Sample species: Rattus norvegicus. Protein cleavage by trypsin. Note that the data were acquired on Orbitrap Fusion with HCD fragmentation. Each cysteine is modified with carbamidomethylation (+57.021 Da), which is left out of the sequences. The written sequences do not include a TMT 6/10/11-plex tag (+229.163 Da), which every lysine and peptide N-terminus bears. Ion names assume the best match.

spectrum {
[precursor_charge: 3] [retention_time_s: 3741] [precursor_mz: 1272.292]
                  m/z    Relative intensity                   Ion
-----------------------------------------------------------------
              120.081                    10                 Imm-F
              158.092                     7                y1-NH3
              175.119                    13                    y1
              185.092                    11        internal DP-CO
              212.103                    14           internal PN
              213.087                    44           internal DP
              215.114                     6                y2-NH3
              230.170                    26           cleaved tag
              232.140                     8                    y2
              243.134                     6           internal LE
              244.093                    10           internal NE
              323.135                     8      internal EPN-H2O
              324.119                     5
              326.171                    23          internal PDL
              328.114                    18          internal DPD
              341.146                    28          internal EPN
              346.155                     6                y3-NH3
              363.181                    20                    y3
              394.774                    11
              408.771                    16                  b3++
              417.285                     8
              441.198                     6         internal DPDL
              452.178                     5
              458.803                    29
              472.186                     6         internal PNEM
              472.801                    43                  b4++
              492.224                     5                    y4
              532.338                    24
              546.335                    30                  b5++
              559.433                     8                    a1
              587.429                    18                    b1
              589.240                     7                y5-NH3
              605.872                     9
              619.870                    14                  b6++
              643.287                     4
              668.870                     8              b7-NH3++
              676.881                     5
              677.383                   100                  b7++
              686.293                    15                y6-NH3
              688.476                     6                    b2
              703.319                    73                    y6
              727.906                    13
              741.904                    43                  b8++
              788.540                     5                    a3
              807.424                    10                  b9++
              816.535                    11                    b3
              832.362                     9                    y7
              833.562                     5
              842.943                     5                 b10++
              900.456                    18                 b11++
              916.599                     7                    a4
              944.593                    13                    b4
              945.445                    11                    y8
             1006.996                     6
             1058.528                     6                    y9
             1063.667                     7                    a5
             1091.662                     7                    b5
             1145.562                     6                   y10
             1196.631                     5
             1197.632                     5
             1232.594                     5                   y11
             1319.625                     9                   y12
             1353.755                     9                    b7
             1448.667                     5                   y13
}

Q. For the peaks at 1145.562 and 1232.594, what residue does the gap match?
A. Spacing 87.032 -> serine (S), residue mass 87.032.

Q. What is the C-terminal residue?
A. Arginine [R].

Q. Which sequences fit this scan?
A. KTQQFFDEMADPDLLEESSSLLEPNEMGR - 0.99

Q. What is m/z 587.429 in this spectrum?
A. It is b1 at m/z 587.429: the first residue (K), charge 1+.

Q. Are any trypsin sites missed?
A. missed=1; after K1.

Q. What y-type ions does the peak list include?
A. y1, y2, y3, y4, y6, y7, y8, y9, y10, y11, y12 and y13.

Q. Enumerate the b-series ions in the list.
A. b1, b2, b3, b4, b5, b6, b7, b8, b9, b10 and b11.